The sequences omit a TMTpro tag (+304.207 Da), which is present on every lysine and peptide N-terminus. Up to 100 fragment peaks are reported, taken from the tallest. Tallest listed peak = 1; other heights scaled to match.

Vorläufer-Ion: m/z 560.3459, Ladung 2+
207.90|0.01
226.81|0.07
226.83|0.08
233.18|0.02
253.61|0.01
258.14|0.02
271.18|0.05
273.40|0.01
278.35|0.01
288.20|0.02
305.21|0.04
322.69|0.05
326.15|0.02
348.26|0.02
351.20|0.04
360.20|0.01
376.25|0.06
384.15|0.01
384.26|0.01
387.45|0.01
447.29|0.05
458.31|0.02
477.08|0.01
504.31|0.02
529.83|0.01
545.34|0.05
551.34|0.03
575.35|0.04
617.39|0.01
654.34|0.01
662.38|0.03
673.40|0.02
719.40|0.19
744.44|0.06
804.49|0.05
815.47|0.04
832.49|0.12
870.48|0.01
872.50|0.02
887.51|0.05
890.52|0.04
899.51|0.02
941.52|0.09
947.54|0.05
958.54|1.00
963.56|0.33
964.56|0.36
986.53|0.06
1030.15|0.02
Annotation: 719.40 b5+ | 832.49 b6+ | 376.25 b1+ | 744.44 y7+ | 447.29 b2+ | 545.34 y5+ | 804.49 a6+ | 271.18 y2-NH3+ | 305.21 tag ion | 575.35 b3+ | 551.34 precursor-H2O++ | 662.38 b4+ | 673.40 y6+ | 288.20 y2+ | 348.26 a1+ | 458.31 y4+ | 258.14 internal SGL | 384.26 y3-NH3+
Candidate sequences:
1. AAQSGLLR (prob. 99%)
Precursor error: +3.6 ppm; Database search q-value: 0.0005; Protein: Uncharacterized protein (Bd2132, Q6ML85); Position in protein: 122-129; Protein's organism: Bdellovibrio bacteriovorus; Observed mass: 1118.677 Da; Stretches of unproven order: L7-R8

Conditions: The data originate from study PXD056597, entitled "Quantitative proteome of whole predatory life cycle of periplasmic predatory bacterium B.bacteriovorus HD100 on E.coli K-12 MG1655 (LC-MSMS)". The sample derives from Bdellovibrio bacteriovorus HD100. Sample conditions: strain: HD100 and K-12 MG1655; material: cell pellet; genotype: wild type; medium: Ca/HEPES buffer. The protease here was trypsin. The instrument was Orbitrap Fusion Lumos.